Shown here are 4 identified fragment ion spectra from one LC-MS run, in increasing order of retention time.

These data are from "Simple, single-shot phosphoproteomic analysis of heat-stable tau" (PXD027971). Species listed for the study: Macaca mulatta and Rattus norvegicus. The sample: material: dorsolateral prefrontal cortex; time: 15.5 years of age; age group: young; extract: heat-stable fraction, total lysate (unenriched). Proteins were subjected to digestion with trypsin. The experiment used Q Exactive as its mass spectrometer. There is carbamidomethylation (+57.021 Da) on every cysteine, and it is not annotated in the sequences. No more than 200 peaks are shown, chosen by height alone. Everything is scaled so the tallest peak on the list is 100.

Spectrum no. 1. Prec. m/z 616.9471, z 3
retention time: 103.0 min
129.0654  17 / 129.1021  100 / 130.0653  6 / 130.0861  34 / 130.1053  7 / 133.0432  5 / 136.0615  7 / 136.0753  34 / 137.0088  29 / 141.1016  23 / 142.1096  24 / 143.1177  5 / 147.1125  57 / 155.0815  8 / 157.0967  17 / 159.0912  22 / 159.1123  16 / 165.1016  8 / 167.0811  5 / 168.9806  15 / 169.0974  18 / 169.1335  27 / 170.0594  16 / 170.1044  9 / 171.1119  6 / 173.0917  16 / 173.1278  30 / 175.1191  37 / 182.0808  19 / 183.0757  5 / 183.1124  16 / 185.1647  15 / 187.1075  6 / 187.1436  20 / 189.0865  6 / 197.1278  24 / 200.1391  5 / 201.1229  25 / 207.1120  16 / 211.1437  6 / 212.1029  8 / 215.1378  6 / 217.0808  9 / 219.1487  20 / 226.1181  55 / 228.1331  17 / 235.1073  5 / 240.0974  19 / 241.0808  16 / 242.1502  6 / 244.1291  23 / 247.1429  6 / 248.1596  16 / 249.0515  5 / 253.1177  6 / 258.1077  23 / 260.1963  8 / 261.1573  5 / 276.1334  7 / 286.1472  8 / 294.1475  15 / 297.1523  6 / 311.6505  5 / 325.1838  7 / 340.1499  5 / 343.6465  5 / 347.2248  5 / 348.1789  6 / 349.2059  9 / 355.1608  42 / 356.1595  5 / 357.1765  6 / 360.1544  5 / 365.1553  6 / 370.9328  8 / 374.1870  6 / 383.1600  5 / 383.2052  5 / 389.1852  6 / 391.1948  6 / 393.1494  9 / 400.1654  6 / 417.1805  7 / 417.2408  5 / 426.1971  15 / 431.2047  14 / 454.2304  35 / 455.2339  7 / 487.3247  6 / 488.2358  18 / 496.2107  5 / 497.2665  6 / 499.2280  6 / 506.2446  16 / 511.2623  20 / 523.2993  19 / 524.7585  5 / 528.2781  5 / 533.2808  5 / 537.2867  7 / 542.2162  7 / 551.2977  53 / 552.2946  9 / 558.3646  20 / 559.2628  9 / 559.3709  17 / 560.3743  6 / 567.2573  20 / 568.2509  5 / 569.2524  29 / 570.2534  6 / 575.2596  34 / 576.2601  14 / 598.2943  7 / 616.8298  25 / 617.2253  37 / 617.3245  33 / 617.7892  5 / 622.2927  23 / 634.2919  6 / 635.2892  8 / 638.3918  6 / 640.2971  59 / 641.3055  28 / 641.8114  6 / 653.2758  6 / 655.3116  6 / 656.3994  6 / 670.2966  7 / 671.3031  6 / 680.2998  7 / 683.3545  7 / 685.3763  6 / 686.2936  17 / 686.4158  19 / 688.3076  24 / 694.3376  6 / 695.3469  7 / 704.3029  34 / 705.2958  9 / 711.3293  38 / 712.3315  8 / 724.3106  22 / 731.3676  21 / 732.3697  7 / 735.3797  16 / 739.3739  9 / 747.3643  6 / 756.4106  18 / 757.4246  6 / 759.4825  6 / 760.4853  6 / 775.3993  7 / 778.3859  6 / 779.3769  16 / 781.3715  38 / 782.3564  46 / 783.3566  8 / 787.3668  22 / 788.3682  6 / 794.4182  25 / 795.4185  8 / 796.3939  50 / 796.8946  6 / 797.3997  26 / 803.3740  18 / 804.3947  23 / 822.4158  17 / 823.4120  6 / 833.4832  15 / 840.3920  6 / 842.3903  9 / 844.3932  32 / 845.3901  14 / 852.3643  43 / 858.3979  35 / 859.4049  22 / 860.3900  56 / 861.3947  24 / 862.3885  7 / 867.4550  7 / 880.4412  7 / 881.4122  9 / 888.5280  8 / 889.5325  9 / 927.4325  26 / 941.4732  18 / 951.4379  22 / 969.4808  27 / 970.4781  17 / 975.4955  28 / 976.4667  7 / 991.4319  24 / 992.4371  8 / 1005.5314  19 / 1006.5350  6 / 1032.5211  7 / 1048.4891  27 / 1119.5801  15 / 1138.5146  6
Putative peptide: APQEVDAFMGVESGHM(ox)K
Match probability: 99%
Backbone bonds with an ion: 13 of 16; Precursor neutral mass: 1847.819 Da
Annotation:
* 129.1021 = y1-H2O
* 640.2971 = b6
* 147.1125 = y1
* 860.3900 = y8
* 796.3939 = y8-CH4SO
* 355.1608 = internal PQE
* 711.3293 = b7
* 454.2304 = internal PQEV
* 858.3979 = b8
* 130.0861 = y1-NH3
* 575.2596 = y5
* 704.3029 = y6
* 569.2524 = internal PQEVD
* 641.3055 = b6 isotope
* 927.4325 = y9-CH4SO
* 797.3997 = y8-CH4SO isotope
* 991.4319 = y9
* 861.3947 = y8 isotope
* 141.1016 = a2
* 859.4049 = b8 isotope
* 511.2623 = y5-CH4SO
* 803.3740 = y7
* 169.0974 = b2
* 686.2936 = y6-H2O
* 294.1475 = y2
* 426.1971 = b4
* 431.2047 = y3
* 576.2601 = y5 isotope
* 739.3739 = y7-CH4SO
* 712.3315 = b7 isotope
* 992.4371 = y9 isotope
* 455.2339 = internal PQEV isotope
* 417.1805 = internal MGVE
* 130.1053 = y1-H2O isotope
* 570.2534 = internal PQEVD isotope
* 840.3920 = b8-H2O
* 297.1523 = b3
* 357.1765 = internal QEV
* 343.6465 = y6-H2O++

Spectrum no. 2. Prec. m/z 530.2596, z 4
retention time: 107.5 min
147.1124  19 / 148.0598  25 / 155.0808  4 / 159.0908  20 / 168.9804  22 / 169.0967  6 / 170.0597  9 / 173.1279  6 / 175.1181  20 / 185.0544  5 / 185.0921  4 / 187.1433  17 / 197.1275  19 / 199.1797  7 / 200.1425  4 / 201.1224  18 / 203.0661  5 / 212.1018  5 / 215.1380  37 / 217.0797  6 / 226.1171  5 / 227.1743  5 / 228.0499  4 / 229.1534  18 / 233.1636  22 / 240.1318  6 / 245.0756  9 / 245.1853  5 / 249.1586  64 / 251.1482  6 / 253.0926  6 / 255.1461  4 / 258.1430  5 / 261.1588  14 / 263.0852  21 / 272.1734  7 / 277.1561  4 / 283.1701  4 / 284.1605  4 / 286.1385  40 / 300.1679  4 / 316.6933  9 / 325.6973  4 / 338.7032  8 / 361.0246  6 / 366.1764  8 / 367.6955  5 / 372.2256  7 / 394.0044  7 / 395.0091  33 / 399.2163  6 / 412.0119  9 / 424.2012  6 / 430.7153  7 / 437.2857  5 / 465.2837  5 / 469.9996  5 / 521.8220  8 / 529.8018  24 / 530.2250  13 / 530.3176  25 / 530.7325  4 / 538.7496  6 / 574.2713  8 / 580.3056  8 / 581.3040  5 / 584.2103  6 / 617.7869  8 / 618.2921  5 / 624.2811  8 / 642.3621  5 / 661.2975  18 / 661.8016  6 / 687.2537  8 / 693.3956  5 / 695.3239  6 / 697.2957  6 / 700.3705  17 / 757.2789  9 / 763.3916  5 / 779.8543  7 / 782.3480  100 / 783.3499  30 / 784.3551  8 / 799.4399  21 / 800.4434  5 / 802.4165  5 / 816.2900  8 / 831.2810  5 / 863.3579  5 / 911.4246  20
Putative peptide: WLLEGTPSSASEGDEDLRR
Match probability: 90%
Backbone bonds with an ion: 8 of 18; Precursor neutral mass: 2117.009 Da
Annotation:
* 175.1181 = y1
* 159.0908 = Imm-W
* 661.2975 = y12++
* 700.3705 = b6
* 574.2713 = y10++
* 617.7869 = y11++
* 779.8543 = y15-H2O++
* 272.1734 = a2
* 430.7153 = y7++
* 538.7496 = y9++
* 661.8016 = y12++ isotope
* 618.2921 = y11++ isotope
* 300.1679 = b2

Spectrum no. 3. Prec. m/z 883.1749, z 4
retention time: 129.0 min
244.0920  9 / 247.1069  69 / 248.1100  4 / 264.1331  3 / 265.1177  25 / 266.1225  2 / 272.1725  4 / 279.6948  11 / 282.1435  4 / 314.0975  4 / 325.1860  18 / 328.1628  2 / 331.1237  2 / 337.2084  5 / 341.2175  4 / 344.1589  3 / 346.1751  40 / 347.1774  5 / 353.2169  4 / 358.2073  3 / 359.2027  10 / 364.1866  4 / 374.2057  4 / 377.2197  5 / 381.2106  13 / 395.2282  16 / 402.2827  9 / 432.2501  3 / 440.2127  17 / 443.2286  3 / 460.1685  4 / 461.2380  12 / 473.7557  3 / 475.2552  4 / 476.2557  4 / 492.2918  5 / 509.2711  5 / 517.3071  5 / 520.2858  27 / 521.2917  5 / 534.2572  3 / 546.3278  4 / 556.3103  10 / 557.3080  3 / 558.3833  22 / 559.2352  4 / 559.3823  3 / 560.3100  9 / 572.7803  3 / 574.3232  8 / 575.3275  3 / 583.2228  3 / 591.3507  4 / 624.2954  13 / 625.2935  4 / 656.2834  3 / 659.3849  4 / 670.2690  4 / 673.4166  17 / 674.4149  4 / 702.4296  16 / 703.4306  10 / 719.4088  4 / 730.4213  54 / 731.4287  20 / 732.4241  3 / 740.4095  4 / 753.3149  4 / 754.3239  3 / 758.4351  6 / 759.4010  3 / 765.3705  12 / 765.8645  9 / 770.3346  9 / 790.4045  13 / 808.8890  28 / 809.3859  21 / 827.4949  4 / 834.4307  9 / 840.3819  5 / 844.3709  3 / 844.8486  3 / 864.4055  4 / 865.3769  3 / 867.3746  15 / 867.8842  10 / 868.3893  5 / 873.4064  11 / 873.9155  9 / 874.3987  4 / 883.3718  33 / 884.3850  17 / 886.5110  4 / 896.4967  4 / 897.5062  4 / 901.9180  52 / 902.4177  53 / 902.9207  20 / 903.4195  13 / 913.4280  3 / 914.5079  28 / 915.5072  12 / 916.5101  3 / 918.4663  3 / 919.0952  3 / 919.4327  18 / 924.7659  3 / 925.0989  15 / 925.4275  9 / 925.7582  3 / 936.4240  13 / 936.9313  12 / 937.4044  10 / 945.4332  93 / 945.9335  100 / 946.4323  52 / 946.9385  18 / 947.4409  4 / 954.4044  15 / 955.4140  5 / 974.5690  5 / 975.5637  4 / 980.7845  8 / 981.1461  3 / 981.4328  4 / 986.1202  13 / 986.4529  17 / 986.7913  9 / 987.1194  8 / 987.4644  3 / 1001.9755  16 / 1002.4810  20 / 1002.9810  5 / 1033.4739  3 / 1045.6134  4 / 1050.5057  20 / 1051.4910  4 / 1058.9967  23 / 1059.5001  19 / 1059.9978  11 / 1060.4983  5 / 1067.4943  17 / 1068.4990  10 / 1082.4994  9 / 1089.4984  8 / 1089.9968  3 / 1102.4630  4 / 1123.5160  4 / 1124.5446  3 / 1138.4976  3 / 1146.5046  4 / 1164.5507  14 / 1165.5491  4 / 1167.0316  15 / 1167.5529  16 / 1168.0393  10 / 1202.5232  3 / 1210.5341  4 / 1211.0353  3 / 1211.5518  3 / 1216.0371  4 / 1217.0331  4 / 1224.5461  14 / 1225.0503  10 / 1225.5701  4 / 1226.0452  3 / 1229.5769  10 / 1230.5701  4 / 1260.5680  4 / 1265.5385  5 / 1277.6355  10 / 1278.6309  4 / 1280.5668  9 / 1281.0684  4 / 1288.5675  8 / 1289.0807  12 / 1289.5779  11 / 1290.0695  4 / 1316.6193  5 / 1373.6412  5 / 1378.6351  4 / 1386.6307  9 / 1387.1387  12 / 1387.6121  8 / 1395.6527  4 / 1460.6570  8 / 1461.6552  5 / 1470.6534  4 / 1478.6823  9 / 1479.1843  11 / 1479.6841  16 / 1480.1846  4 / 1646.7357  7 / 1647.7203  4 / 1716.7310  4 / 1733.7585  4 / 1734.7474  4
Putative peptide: YTVPLPSPVQDSENLSGESGSFYEGTDDKVRR
Match probability: 99%
Backbone bonds with an ion: 19 of 31; Precursor neutral mass: 3528.670 Da
Annotation:
* 945.9335 = y17++ isotope
* 945.4332 = y17++
* 247.1069 = b2-H2O
* 902.4177 = y16++ isotope
* 946.4323 = y17++ 2nd isotope
* 901.9180 = y16++
* 346.1751 = b3-H2O
* 808.8890 = y14++
* 265.1177 = b2
* 1058.9967 = y19++
* 558.3833 = y4
* 809.3859 = y14++ isotope
* 902.9207 = y16++ 2nd isotope
* 1002.4810 = y18++ isotope
* 1059.5001 = y19++ isotope
* 325.1860 = internal PVQ
* 946.9385 = y17++ 3rd isotope
* 440.2127 = internal PVQD
* 986.4529 = y27+++ isotope
* 1479.6841 = y27++ 2nd isotope
* 1001.9755 = y18++
* 395.2282 = internal PLPS
* 1167.0316 = y21++
* 1224.5461 = y22++
* 624.2954 = internal PSPVQD
* 381.2106 = internal PSPV
* 903.4195 = y16++ 3rd isotope
* 936.4240 = y17-H2O++
* 986.1202 = y27+++
* 765.3705 = y13++
* 461.2380 = b4
* 936.9313 = y17-H2O++ isotope
* 1387.1387 = y25++ isotope
* 279.6948 = y4++
* 1479.1843 = y27++ isotope
* 1059.9978 = y19++ 2nd isotope
* 873.4064 = y15++
* 556.3103 = b5-H2O
* 1225.0503 = y22++ isotope
* 244.0920 = internal QD
* 1478.6823 = y27++
* 986.7913 = y27+++ 2nd isotope
* 873.9155 = y15++ isotope
* 1386.6307 = y25++
* 987.1194 = y27+++ 3rd isotope
* 1288.5675 = y23++
* 574.3232 = b5
* 1002.9810 = y18++ 2nd isotope
* 509.2711 = internal PSPVQ
* 337.2084 = y5++
* 347.1774 = b3-H2O isotope
* 1060.4983 = y19++ 3rd isotope
* 248.1100 = b2-H2O isotope
* 591.3507 = internal PLPSPV
* 1123.5160 = y20++
* 1216.0371 = y22-NH3++
* 364.1866 = b3
* 864.4055 = y15-H2O++
* 282.1435 = internal PSP
* 460.1685 = internal QDSE
* 546.3278 = a5
* 1480.1846 = y27++ 3rd isotope
* 625.2935 = internal PSPVQD isotope
* 924.7659 = y25+++
* 264.1331 = internal PSP-H2O
* 656.2834 = internal PVQDSE
* 575.3275 = b5 isotope
* 559.3823 = y4 isotope
* 473.7557 = y8++
* 443.2286 = b4-H2O
* 331.1237 = internal QDS
* 266.1225 = b2 isotope

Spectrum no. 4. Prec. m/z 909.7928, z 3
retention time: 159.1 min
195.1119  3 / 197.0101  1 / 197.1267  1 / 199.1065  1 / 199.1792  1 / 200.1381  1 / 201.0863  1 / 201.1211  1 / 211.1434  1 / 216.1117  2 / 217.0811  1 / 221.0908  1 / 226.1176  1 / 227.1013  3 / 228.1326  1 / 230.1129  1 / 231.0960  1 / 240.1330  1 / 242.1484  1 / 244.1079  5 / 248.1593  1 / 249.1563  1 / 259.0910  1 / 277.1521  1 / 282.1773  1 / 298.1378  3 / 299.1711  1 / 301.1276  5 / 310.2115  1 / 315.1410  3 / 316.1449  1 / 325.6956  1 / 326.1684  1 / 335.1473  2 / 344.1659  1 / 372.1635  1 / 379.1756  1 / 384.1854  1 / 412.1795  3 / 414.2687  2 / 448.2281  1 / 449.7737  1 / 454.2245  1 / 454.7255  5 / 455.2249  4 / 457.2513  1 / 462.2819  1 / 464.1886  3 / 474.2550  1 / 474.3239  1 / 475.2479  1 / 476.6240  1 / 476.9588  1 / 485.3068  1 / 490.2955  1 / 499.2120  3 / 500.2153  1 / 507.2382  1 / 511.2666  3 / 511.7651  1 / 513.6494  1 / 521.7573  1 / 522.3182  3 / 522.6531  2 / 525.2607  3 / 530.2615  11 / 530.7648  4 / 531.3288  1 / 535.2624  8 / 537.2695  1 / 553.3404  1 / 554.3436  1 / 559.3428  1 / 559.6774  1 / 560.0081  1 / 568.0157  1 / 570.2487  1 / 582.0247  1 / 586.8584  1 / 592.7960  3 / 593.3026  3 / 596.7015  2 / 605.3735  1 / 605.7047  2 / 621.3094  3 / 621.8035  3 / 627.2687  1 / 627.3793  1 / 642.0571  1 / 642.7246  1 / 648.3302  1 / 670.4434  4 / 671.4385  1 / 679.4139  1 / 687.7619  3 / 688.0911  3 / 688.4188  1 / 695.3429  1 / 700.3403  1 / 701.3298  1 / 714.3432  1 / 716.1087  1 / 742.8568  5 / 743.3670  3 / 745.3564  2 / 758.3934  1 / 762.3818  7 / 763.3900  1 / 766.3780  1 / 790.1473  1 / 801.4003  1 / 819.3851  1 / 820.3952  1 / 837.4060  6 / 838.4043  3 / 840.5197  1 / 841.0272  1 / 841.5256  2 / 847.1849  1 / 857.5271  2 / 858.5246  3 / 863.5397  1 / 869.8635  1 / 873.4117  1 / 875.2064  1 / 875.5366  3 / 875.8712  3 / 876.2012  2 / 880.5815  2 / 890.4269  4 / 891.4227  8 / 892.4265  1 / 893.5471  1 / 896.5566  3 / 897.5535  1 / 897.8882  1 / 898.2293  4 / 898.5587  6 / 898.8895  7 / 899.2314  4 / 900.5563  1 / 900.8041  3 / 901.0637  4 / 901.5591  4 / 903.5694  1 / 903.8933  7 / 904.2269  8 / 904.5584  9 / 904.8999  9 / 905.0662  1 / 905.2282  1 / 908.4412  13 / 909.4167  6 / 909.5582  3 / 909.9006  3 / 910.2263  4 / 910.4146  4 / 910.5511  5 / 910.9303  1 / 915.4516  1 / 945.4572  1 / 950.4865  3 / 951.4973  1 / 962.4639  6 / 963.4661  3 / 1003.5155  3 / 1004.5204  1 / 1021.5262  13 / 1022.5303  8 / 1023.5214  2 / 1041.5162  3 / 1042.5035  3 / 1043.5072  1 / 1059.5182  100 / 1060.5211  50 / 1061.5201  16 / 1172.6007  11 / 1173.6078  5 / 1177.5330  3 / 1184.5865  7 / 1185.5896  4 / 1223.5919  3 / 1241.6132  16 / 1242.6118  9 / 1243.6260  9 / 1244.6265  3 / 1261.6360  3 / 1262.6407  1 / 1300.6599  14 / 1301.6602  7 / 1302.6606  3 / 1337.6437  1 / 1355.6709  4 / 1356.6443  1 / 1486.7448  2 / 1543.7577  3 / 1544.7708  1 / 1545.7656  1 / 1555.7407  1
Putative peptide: APSAGADGPLALYGWGALPAENISLCR
Match probability: 98%
Backbone bonds with an ion: 16 of 26; Precursor neutral mass: 2726.357 Da
Annotation:
* 1059.5182 = y9
* 1060.5211 = y9 isotope
* 1241.6132 = b14
* 1061.5201 = y9 2nd isotope
* 1300.6599 = y12
* 1021.5262 = b12
* 530.2615 = y9++
* 1172.6007 = y10
* 1242.6118 = b14 isotope
* 1243.6260 = b14 2nd isotope
* 891.4227 = y7
* 1022.5303 = b12 isotope
* 535.2624 = y4
* 762.3818 = y6
* 1301.6602 = y12 isotope
* 1184.5865 = b13
* 837.4060 = b10
* 962.4639 = y8
* 1173.6078 = y10 isotope
* 244.1079 = internal GW
* 301.1276 = internal GWG
* 1185.5896 = b13 isotope
* 890.4269 = b11-H2O
* 530.7648 = y9++ isotope
* 525.2607 = internal PAENI
* 1042.5035 = y9-NH3
* 1003.5155 = b12-H2O
* 963.4661 = y8 isotope
* 499.2120 = internal PSAGAD
* 1244.6265 = b14 3rd isotope
* 1302.6606 = y12 2nd isotope
* 1543.7577 = y14
* 1223.5919 = b14-H2O
* 412.1795 = internal PAEN
* 464.1886 = internal YGWG
* 838.4043 = b10 isotope
* 315.1410 = internal WGA
* 298.1378 = internal PAE
* 1041.5162 = y9-H2O
* 1486.7448 = y13
* 216.1117 = internal GW-CO
* 335.1473 = y2
* 745.3564 = y6-NH3
* 372.1635 = internal GWGA
* 242.1484 = internal GAL
* 892.4265 = y7 isotope
* 763.3900 = y6 isotope
* 1555.7407 = b17
* 570.2487 = b7
* 873.4117 = y7-H2O
* 384.1854 = b5
* 448.2281 = y3
* 1544.7708 = y14 isotope
* 819.3851 = b10-H2O
* 1043.5072 = y9-NH3 isotope
* 1004.5204 = b12-H2O isotope
* 1545.7656 = y14 2nd isotope
* 820.3952 = b10-H2O isotope
* 627.2687 = b8
* 277.1521 = internal LY
* 500.2153 = internal PSAGAD isotope
* 228.1326 = a3
* 249.1563 = internal LY-CO
* 201.1211 = internal IS
* 316.1449 = internal WGA isotope
* 211.1434 = internal PL
* 282.1773 = internal PLA
* 201.0863 = internal AE
* 221.0908 = internal YG